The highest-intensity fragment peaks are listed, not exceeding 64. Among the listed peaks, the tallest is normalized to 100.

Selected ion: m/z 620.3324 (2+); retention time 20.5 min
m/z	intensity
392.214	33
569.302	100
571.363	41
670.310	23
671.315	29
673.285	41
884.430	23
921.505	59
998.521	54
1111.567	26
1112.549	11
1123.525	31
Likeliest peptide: KNITIYDTSGK [fairly confident, 90%]
Modified residues: none | Intensity explained: 22% | Species: Flavobacterium johnsoniae | Measured neutral mass: 1238.650 Da | Order not fixed by the main ion series: N2-I3, T4-I5, Y6-D7, T8-K11
Interpreted peaks: 392.214 [y4], 670.310 [y6], 884.430 [y8], 1111.567 [y10]

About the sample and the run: The biological material was derived from Flavobacterium johnsoniae. Sample details: medium: CYE medium. Protein digestion was performed with trypsin. Spectra from timsTOF Pro.